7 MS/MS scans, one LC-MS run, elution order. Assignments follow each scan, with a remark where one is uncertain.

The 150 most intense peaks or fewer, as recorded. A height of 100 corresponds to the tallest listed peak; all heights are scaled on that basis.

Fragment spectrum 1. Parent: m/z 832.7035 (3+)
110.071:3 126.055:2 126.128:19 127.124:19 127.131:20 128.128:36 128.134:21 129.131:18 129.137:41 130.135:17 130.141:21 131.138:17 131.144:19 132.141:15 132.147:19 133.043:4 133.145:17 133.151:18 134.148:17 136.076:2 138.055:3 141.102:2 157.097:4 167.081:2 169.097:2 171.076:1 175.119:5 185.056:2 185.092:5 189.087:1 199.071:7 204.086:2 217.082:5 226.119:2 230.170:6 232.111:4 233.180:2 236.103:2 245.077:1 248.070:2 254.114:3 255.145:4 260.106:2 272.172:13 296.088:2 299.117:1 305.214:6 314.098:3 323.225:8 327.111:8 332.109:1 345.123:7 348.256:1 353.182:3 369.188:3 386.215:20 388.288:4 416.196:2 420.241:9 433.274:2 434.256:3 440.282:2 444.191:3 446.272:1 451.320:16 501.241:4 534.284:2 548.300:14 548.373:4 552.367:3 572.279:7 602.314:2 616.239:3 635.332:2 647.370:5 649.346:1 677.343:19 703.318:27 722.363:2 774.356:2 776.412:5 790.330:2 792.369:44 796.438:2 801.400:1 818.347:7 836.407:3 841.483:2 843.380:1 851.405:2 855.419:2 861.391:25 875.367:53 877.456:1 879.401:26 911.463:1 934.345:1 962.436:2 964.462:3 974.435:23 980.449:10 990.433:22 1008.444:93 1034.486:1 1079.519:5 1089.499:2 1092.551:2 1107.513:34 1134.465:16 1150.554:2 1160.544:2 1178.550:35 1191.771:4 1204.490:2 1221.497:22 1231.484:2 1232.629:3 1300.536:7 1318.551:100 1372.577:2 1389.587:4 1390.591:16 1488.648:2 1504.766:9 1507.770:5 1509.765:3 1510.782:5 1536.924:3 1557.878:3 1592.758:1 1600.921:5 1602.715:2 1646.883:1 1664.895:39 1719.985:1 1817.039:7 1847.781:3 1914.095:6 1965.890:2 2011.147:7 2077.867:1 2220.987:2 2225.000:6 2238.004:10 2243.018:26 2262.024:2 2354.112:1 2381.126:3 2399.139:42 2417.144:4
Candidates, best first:
1. [TMTpro]-N[Deamidated]QEDSEVAPSC[Carbamidomethyl]VGDMADNPR [99%]
PTMs: a TMTpro tag on the N-terminus, deamidation on N1 and carbamidomethylation on C11 | Calculated monoisotopic mass: 2495.0865 Da | Mass error: +0.9 ppm
What each peak is:
reporter ion: 126.128
reporter ion: 127.124
reporter ion: 127.131
reporter ion: 128.128
reporter ion: 128.134
reporter ion: 129.131
reporter ion: 129.137
reporter ion: 130.135
reporter ion: 130.141
reporter ion: 131.138
reporter ion: 131.144
reporter ion: 132.141
reporter ion: 132.147
imm. C(cam): 133.043
reporter ion: 133.145
reporter ion: 133.151
reporter ion: 134.148
int(AP-CO): 141.102
int(VG): 157.097
int(PS-H2O): 167.081
int(AP): 169.097
y1: 175.119
int(PS): 185.092
int(SE-CO): 189.087
int(SE-H2O): 199.071
int(SE): 217.082
int(C[Carbamidomethyl]V-CO): 232.111
int(ED): 245.077
int(SC[Carbamidomethyl]): 248.070
y2-NH3: 255.145
int(C[Carbamidomethyl]V): 260.106
y2: 272.172
cleaved tag: 305.214
int(EDS-H2O): 314.098
int(PSC[Carbamidomethyl]-H2O): 327.111
int(EDS): 332.109
int(PSC[Carbamidomethyl]): 345.123
y3-NH3: 369.188
y3: 386.215
b1: 420.241
int(PSC[Carbamidomethyl]V): 444.191
y4: 501.241
b2: 548.300
y5: 572.279
int(PSC[Carbamidomethyl]VGD): 616.239
a3: 649.346
b3: 677.343
y6: 703.318
b4-H2O: 774.356
b4: 792.369
y7: 818.347
a5: 851.405
b5-H2O: 861.391
y8: 875.367
b5: 879.401
y9: 974.435
a6: 980.449
b6-H2O: 990.433
b6: 1008.444
a7: 1079.519
b7-H2O: 1089.499
b7: 1107.513
y10: 1134.465
a8: 1150.554
b8-H2O: 1160.544
b8: 1178.550
y11: 1221.497
y12-H2O: 1300.536
y12: 1318.551
y13: 1389.587
y14: 1488.648

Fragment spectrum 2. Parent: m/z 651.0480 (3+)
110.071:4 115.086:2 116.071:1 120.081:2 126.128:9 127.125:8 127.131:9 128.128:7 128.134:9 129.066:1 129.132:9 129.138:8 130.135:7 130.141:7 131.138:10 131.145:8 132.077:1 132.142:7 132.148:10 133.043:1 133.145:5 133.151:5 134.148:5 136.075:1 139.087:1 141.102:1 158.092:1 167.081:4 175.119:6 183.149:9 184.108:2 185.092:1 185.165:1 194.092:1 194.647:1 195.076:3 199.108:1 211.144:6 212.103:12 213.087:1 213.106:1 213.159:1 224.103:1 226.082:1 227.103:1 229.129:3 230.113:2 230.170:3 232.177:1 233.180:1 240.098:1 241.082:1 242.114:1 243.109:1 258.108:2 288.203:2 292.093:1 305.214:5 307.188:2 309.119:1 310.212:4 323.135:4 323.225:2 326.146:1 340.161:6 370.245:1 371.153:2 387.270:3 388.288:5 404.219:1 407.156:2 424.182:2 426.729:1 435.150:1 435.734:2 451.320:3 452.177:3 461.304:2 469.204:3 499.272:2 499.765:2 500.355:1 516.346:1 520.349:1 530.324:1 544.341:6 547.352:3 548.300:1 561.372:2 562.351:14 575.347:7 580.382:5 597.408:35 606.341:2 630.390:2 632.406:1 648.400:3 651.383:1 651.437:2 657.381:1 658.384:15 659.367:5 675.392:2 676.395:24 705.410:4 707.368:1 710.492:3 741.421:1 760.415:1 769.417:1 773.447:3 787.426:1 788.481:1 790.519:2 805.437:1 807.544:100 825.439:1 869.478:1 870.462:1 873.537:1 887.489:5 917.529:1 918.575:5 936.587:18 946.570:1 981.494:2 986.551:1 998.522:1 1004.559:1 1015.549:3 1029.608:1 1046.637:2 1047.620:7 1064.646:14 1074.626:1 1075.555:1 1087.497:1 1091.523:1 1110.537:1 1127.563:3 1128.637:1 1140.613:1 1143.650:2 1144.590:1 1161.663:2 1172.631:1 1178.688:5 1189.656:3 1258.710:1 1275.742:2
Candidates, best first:
1. EK[TMTpro]NPNQEPIPIVLR [99%]
PTMs: a TMTpro tag on K2 | Calculated monoisotopic mass: 1950.1223 Da | Mass error: -0.1 ppm | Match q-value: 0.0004 | Protein match: Rho GTPase activating protein 1 (Arhgap1, A0A0G2JYR5) | Residues: 347-360
What each peak is:
reporter ion: 126.128
reporter ion: 127.125
reporter ion: 127.131
reporter ion: 128.128
reporter ion: 128.134
reporter ion: 129.132
reporter ion: 129.138
reporter ion: 130.135
reporter ion: 130.141
reporter ion: 131.138
reporter ion: 131.145
reporter ion: 132.142
reporter ion: 132.148
reporter ion: 133.145
reporter ion: 133.151
reporter ion: 134.148
y1-NH3: 158.092
y1: 175.119
int(PI-CO): 183.149
int(NP-CO): 184.108
int(IV-CO): 185.165
int(EP-CO): 199.108
int(PI): 211.144
int(NP): 212.103
int(NP) isotope: 213.106
int(IV): 213.159
int(EP): 227.103
int(QE-CO): 230.113
int(QE-H2O): 240.098
int(NQ): 243.109
int(QE): 258.108
y2: 288.203
cleaved tag: 305.214
int(PIV): 310.212
int(NPN): 326.146
int(PNQ): 340.161
y3-NH3: 370.245
y3: 387.270
b5-NH3²⁺: 435.734
int(PNQE): 469.204
b6-H2O²⁺: 499.272
b6-NH3²⁺: 499.765
y4: 500.355
int(PIPIV): 520.349
b2-H2O: 544.341
int(K[TMTpro]N): 547.352
b2: 562.351
y5-NH3: 580.382
y5: 597.408
a3: 648.400
b3-H2O: 658.384
b3-NH3: 659.367
b3: 676.395
y6: 710.492
b4: 773.447
y7-NH3: 790.519
y7: 807.544
b5-H2O: 869.478
b5-NH3: 870.462
b5: 887.489
y8-H2O: 918.575
y8: 936.587
b6-NH3: 998.522
b6: 1015.549
y9-H2O: 1046.637
y9-NH3: 1047.620
y9: 1064.646
b7-NH3: 1127.563
b7: 1144.590
y10-NH3: 1161.663
y10: 1178.688
y11-NH3: 1258.710
y11: 1275.742

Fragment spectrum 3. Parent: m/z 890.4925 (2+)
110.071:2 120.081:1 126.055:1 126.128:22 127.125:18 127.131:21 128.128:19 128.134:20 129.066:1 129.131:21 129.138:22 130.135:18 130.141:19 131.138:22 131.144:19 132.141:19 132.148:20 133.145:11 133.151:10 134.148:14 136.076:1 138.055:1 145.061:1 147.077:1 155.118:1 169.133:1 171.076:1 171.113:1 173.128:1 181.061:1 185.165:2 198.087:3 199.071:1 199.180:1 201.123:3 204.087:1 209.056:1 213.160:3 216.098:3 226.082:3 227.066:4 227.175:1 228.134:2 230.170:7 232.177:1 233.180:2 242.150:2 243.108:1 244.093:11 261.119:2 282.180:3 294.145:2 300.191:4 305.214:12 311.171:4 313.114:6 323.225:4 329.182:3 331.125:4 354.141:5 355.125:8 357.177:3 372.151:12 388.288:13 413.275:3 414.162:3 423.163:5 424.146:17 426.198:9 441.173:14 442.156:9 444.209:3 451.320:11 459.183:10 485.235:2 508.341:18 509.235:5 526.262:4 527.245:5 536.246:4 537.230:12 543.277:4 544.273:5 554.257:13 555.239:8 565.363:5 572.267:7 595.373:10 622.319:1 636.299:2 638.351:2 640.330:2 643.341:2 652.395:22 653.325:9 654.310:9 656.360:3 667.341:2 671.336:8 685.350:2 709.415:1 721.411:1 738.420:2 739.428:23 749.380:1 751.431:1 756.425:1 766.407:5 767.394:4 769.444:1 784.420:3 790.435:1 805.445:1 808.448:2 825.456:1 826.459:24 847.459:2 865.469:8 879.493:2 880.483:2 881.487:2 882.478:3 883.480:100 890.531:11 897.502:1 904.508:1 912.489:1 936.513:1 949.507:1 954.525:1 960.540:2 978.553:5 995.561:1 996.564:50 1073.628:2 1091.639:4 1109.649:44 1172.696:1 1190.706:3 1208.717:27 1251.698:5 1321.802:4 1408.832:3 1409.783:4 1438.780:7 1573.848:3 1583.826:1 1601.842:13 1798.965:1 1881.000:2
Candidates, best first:
1. QDQSIVLLGSSGSGK[TMTpro] [99%]
PTMs: a TMTpro tag on K15 | Calculated monoisotopic mass: 1778.9699 Da | Mass error: +0.3 ppm | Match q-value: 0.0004 | Protein match: Unconventional myosin-XVIIIa (Myo18a, D3ZFD0) | Residues: 490-504
What each peak is:
reporter ion: 126.128
reporter ion: 127.125
reporter ion: 127.131
reporter ion: 128.128
reporter ion: 128.134
reporter ion: 129.131
reporter ion: 129.138
reporter ion: 130.135
reporter ion: 130.141
reporter ion: 131.138
reporter ion: 131.144
reporter ion: 132.141
reporter ion: 132.148
reporter ion: 133.145
reporter ion: 133.151
reporter ion: 134.148
int(GS): 145.061
int(LG): 171.113
int(SI-CO): 173.128
int(IV-CO): 185.165
int(LL-CO): 199.180
int(SI): 201.123
int(IV): 213.160
a2: 216.098
b2-H2O: 226.082
b2-NH3: 227.066
int(LL): 227.175
b2: 244.093
int(SIV-H2O): 282.180
int(SIV): 300.191
cleaved tag: 305.214
int(QSI-H2O): 311.171
int(DQS-H2O): 313.114
int(QSI): 329.182
int(DQS): 331.125
b3-H2O: 354.141
b3-NH3: 355.125
b3: 372.151
int(SIVL): 413.275
b4-H2O: 441.173
b4-NH3: 442.156
int(DQSI): 444.209
y1: 451.320
b4: 459.183
y2: 508.341
a5: 544.273
b5-H2O: 554.257
b5-NH3: 555.239
b5: 572.267
y3: 595.373
a6: 643.341
y4: 652.395
b6-H2O: 653.325
b6-NH3: 654.310
b6: 671.336
y5-H2O: 721.411
y5: 739.428
a7: 756.425
b7-H2O: 766.407
b7-NH3: 767.394
b7: 784.420
y6-H2O: 808.448
y6: 826.459
y7-H2O: 865.469
b8-H2O: 879.493
b8-NH3: 880.483
prec-H2O²⁺: 881.487
y7: 883.480
b8: 897.502
b9-H2O: 936.513
b9: 954.525
y8-H2O: 978.553
y8: 996.564
y9-H2O: 1091.639
y9: 1109.649
y10-H2O: 1190.706
y10: 1208.717
y11: 1321.802
y12: 1408.832

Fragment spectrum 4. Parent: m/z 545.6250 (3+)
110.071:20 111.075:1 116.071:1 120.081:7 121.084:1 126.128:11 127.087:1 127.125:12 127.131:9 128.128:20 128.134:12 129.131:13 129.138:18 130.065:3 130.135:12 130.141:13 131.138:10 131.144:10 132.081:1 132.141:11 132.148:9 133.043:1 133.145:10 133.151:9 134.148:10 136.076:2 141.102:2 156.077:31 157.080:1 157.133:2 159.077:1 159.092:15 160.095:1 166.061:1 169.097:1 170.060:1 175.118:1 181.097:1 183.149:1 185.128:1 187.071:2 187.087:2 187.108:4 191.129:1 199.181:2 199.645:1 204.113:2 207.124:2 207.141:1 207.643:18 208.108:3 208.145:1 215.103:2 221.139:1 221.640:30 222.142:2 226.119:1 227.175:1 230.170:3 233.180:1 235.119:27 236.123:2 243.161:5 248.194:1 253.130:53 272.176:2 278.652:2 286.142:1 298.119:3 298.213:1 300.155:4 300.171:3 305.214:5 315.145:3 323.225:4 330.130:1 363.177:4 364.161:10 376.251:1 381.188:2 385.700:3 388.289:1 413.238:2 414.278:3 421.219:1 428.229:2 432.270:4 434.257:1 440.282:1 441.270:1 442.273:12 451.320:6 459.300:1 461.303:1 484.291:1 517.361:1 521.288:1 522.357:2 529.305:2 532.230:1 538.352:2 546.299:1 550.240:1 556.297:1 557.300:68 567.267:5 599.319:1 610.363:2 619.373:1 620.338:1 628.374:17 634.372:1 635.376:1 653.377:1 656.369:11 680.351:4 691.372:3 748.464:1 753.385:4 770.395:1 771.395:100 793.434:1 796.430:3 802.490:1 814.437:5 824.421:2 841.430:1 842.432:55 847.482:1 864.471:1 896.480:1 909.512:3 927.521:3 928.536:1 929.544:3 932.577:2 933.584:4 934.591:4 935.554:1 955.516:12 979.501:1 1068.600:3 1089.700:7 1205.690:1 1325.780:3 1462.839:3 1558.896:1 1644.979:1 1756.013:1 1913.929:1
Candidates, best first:
1. [TMTpro]-HDVDALLWQPH [99%]
PTMs: a TMTpro tag on the N-terminus | Calculated monoisotopic mass: 1633.8537 Da | Mass error: -0.3 ppm | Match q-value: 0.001 | Protein match: NudC domain-containing protein 1 (Nudcd1, A0A9K3Y8F7) | Residues: 456-466
What each peak is:
imm. H: 110.071
imm. H isotope: 111.075
reporter ion: 126.128
reporter ion: 127.125
reporter ion: 127.131
reporter ion: 128.128
reporter ion: 128.134
reporter ion: 129.131
reporter ion: 129.138
reporter ion: 130.135
reporter ion: 130.141
reporter ion: 131.138
reporter ion: 131.144
reporter ion: 132.141
reporter ion: 132.148
reporter ion: 133.145
reporter ion: 133.151
reporter ion: 134.148
y1: 156.077
y1 isotope: 157.080
int(AL-CO): 157.133
int(DA-CO): 159.077
imm. W: 159.092
imm. W isotope: 160.095
int(AL): 185.128
int(DA): 187.071
int(DV-CO): 187.108
int(LL-CO): 199.181
int(DV): 215.103
b1²⁺: 221.640
b1²⁺ isotope: 222.142
int(QP): 226.119
int(LL): 227.175
y2-H2O: 235.119
y2-H2O isotope: 236.123
y2: 253.130
int(LW-CO): 272.176
int(VDA): 286.142
int(ALL): 298.213
int(DAL): 300.155
int(LW): 300.171
cleaved tag: 305.214
int(WQ): 315.145
int(DVD): 330.130
y3-H2O: 363.177
y3-NH3: 364.161
y3: 381.188
int(DALL): 413.238
a1: 414.278
int(LWQ): 428.229
b1: 442.273
int(ALLW): 484.291
a2: 529.305
y4-NH3: 550.240
b2: 557.300
y4: 567.267
a3: 628.374
b3: 656.369
y5: 680.351
b4-H2O: 753.385
b4: 771.395
y6: 793.434
a5: 814.437
b5-H2O: 824.421
b5: 842.432
y7: 864.471
a6: 927.521
b6: 955.516
y8: 979.501
b7: 1068.600

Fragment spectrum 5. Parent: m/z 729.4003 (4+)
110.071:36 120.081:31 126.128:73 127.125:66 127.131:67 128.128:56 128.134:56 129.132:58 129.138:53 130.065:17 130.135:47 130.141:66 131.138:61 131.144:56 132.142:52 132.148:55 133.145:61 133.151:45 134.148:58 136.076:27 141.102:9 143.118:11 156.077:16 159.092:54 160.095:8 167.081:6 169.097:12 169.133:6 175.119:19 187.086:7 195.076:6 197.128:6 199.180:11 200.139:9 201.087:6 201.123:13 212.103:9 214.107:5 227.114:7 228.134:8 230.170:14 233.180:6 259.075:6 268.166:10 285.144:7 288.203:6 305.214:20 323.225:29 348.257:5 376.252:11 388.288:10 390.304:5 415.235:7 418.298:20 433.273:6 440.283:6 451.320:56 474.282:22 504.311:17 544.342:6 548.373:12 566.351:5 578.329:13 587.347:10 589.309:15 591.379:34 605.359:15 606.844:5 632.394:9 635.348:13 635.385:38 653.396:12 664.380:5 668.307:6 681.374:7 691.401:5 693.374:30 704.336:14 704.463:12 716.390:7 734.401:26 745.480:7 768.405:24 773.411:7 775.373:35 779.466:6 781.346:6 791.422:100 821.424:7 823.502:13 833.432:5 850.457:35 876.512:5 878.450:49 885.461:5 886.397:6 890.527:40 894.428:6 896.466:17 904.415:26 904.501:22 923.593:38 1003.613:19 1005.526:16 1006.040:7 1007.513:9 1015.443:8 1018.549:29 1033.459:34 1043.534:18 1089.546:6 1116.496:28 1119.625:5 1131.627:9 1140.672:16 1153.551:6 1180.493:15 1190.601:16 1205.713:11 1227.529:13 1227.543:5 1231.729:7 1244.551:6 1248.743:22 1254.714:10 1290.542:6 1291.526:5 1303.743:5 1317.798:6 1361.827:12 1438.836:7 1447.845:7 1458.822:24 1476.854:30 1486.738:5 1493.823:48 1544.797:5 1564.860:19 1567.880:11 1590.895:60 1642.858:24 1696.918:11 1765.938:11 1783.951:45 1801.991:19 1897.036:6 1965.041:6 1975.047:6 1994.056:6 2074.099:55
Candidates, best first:
1. [TMTpro]-AQTEGINISEEALNHLGEIGT[Dehydrated]K[TMTpro] [85%]
2. something else [15%]
PTMs: a TMTpro tag on the N-terminus, dehydration on T21 and a TMTpro tag on K22 | Calculated monoisotopic mass: 2913.5693 Da | Mass error: +1.0 ppm | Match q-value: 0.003 | Protein match: RuvB-like 1 (Ruvbl1, P60123) | Residues: 379-400
What each peak is:
imm. H: 110.071
reporter ion: 126.128
reporter ion: 127.125
reporter ion: 127.131
reporter ion: 128.128
reporter ion: 128.134
reporter ion: 129.132
reporter ion: 129.138
reporter ion: 130.135
reporter ion: 130.141
reporter ion: 131.138
reporter ion: 131.144
reporter ion: 132.142
reporter ion: 132.148
reporter ion: 133.145
reporter ion: 133.151
reporter ion: 134.148
cleaved tag: 305.214
a1: 348.257
b1: 376.252
y1: 451.320
b2: 504.311
b3-H2O: 587.347
y3: 591.379
b3: 605.359
y4: 704.463
b4-H2O: 716.390
b4: 734.401
b5-H2O: 773.411
b5: 791.422
a6: 876.512
y6: 890.527
b6: 904.501
y7: 1003.613
y16²⁺: 1006.040
b7: 1018.549
b8: 1131.627
y8: 1140.672
y9: 1254.714
y11: 1438.836
y12: 1567.880
b13-H2O: 1642.858
y13: 1696.918
y14-H2O: 1765.938
y14: 1783.951
y15: 1897.036
y16-NH3: 1994.056

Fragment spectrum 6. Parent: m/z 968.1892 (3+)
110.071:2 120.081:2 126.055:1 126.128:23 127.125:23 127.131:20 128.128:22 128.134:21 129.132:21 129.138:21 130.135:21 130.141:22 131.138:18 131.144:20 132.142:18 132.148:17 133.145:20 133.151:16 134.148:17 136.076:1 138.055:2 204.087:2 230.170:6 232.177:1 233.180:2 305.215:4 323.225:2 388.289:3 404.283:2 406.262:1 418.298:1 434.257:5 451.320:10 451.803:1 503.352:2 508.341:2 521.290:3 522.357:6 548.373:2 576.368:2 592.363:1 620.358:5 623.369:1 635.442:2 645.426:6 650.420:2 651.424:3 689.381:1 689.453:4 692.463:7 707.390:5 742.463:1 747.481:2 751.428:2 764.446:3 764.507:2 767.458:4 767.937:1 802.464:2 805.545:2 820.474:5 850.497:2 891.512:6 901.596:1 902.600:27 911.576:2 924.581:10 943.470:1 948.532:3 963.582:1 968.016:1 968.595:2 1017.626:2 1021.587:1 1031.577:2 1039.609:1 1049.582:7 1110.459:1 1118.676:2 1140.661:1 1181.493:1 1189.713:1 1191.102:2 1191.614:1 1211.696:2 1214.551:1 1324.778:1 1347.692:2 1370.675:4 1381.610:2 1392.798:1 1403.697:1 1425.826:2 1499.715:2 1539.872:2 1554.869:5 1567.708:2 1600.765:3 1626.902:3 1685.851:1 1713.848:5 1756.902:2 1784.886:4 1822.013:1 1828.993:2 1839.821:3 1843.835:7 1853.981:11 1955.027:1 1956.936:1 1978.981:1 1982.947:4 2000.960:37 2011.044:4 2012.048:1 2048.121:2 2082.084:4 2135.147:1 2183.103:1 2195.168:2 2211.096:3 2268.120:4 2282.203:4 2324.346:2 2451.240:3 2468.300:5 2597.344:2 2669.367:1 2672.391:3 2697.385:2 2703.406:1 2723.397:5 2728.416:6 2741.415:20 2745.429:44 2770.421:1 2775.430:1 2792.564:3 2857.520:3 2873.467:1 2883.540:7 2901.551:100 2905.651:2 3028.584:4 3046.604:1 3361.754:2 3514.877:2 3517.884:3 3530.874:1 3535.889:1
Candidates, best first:
1. [TMTpro]-ESVSLAGTPSDETLATDPLGLAK[TMTpro] with a sodium ion in place of a proton (+21.982 Da); the site is not settled [90%]
What each peak is:
reporter ion: 126.128
reporter ion: 127.125
reporter ion: 127.131
reporter ion: 128.128
reporter ion: 128.134
reporter ion: 129.132
reporter ion: 129.138
reporter ion: 130.135
reporter ion: 130.141
reporter ion: 131.138
reporter ion: 131.144
reporter ion: 132.142
reporter ion: 132.148
reporter ion: 133.145
reporter ion: 133.151
reporter ion: 134.148
cleaved tag: 305.215
a1: 406.262
b1: 434.257
y1: 451.320
y6²⁺: 451.803
b2: 521.290
y2: 522.357
a3: 592.363
b3: 620.358
y3: 635.442
b4-H2O: 689.381
y4: 692.463
b4: 707.390
b5-H2O: 802.464
y5: 805.545
b5: 820.474
b6: 891.512
y6: 902.600
b7: 948.532
y7: 1017.626
a8: 1021.587
b8-H2O: 1031.577
b8: 1049.582
y8: 1118.676
y9: 1189.713
b11: 1370.675
b12: 1499.715
b13: 1600.765
a14: 1685.851
b14: 1713.848
b15: 1784.886
y15: 1853.981
y16: 1955.027
b17-H2O: 1982.947
b17: 2000.960
a19: 2183.103
b19: 2211.096
b20: 2268.120

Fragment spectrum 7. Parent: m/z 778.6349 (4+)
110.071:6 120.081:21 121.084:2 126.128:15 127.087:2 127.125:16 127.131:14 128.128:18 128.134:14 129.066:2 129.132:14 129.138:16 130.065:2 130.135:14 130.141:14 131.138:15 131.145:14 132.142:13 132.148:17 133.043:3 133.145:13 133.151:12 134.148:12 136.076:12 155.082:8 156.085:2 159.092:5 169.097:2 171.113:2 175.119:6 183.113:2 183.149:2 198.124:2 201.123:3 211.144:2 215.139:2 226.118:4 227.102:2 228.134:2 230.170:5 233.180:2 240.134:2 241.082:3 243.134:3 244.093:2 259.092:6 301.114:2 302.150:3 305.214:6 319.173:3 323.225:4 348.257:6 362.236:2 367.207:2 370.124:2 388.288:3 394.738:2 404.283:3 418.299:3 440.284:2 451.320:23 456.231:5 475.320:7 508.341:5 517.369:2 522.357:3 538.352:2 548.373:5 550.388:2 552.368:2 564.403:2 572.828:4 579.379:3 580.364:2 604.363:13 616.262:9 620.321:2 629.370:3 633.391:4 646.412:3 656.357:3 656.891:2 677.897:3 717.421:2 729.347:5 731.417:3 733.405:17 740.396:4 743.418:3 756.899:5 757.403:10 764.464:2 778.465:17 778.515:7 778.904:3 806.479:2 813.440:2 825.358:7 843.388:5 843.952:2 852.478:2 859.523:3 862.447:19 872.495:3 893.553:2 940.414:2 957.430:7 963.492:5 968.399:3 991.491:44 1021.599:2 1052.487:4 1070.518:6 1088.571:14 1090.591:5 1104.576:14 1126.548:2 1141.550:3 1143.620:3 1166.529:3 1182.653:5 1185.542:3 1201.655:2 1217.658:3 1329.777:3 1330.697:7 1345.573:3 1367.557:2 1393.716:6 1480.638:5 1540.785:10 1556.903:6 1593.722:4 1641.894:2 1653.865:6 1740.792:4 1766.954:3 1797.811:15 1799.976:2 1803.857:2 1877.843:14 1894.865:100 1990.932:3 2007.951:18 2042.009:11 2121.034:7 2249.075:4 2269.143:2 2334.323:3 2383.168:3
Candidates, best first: no reliable match

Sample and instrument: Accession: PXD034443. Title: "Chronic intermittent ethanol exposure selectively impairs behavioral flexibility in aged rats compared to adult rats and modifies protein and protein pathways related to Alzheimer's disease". organism=Rattus norvegicus. Conditions of this sample: material: hippocampus; time: young adult (8 weeks old at start); tmt mix: ethanol gavage and water gavage rats; fraction: 21. The proteins underwent trypsin digestion. Mass spectrometer used: Q Exactive HF.